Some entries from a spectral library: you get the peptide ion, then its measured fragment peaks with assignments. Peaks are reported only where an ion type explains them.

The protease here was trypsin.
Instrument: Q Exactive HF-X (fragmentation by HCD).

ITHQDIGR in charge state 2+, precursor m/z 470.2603
363.192 ... 1000 (y6++); 588.318 ... 491 (y5+); 110.073 ... 476 (immonium H); 413.717 ... 461 (y7++); 101.073 ... 365 (immonium Q); 345.228 ... 283 (y3+)
725.379 ... 282 (y6+); 460.258 ... 206 (y4+); 187.146 ... 197 (a2+)
Conf.: high

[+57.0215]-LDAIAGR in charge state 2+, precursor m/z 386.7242
175.121 ... 1000 (y1+); 143.120 ... 858 (a1+); 487.305 ... 371 (y5+); 602.333 ... 362 (y6+); 416.267 ... 173 (y4+); 303.181 ... 170 (y3+)
286.144 ... 121 (b2+); 158.094 ... 85 (y1-NH3+); 258.148 ... 63 (a2+); 171.115 ... 42 (b1+); 357.181 ... 39 (b3+); 185.132 ... 33 (int(AI))
232.144 ... 30 (y2+)
Conf.: fairly high

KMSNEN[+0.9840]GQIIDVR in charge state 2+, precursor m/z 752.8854
274.191 ... 1000 (y2+); 800.471 ... 287 (y7+); 1231.577 ... 253 (b11+); 175.121 ... 220 (y1+); 1245.620 ... 194 (y11+); 915.500 ... 189 (y8+)
705.297 ... 169 (b6+); 744.376 ... 103 (parent-NH3++); 389.220 ... 89 (y3+); 1376.673 ... 75 (y12+); 743.877 ... 70 (parent-H2O++); 1044.554 ... 58 (y9+)
590.260 ... 50 (b5+); 502.297 ... 47 (y4+); 573.239 ... 40 (b5-NH3+); 1158.569 ... 40 (y10+); 615.384 ... 33 (y5+); 1116.532 ... 31 (b10+)
104.054 ... 31 (immonium M)
Conf.: high

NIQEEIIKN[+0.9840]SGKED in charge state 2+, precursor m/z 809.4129
200.142 ... 1000 (a2+); 650.271 ... 458 (y6+); 535.242 ... 383 (y5+); 228.137 ... 362 (b2+); 778.367 ... 326 (y7+); 687.337 ... 255 (y12-NH3++)
891.452 ... 250 (y8+); 356.197 ... 246 (b3+); 800.903 ... 228 (parent-NH3++); 1262.626 ... 228 (y11+); 614.284 ... 213 (b5+); 727.371 ... 211 (b6+)
695.847 ... 208 (y12++); 1133.580 ... 161 (y10+); 1390.685 ... 154 (y12+); 742.893 ... 150 (b13++); 101.073 ... 147 (immonium Q); 1083.585 ... 144 (b9+)
1373.667 ... 140 (y12-NH3+); 1004.536 ... 138 (y9+); 485.242 ... 134 (b4+); 686.841 ... 119 (y12-H2O++); 245.080 ... 119 (y2-H2O+); 258.111 ... 118 (int(QE))
387.156 ... 109 (int(QEE)); 448.209 ... 109 (y4+); 752.393 ... 96 (y13++); 840.457 ... 84 (b7+); 186.126 ... 82 (int(GK)); 500.239 ... 82 (int(IQEE))
517.228 ... 80 (y5-H2O+); 800.408 ... 78 (parent-H2O++); 391.188 ... 74 (y3+); 710.345 ... 67 (b6-NH3+)
Conf.: high